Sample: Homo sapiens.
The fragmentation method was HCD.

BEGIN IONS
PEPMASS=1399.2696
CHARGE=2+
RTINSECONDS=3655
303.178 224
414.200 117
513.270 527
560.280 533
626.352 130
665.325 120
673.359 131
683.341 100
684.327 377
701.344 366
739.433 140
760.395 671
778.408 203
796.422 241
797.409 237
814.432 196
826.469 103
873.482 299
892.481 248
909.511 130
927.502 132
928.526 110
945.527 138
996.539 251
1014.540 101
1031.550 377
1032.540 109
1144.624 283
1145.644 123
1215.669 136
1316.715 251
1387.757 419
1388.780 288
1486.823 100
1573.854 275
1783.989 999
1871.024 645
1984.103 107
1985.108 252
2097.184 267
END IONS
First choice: TSPTTNVLLSPLSVATALSALSLGAEQR - 0.99
PTMs: none
Elemental formula: C121H209N33O42
Mass error: +0.5 ppm
Matched intensity: 82%
Cleavages seen: 16 of 27
Protein: Pigment epithelium-derived factor (SERPINF1, P36955)
Position in protein: 72-99
Protein's organism: Homo sapiens
Order not shown by the fragments: T1-V7, P11-L12, S19-A20, G24-E26, Q27-R28
Identified fragments:
y2	303.178
int PTTN	414.200
int PTTNV	513.270
y5	560.280
int PTTNVL	626.352
y6	673.359
b7-18	683.341
b7-17	684.327
b7	701.344
y7	760.395
b8-18	796.422
b8-17	797.409
b8	814.432
y8	873.482
b9-18	909.511
b9	927.502
b10-18	996.539
b10	1014.540
y10	1031.550
y11	1144.624
y12	1215.669
y13	1316.715
y14	1387.757
y15	1486.823
y16	1573.854
y18	1783.989
y19	1871.024
y20	1984.103
y21	2097.184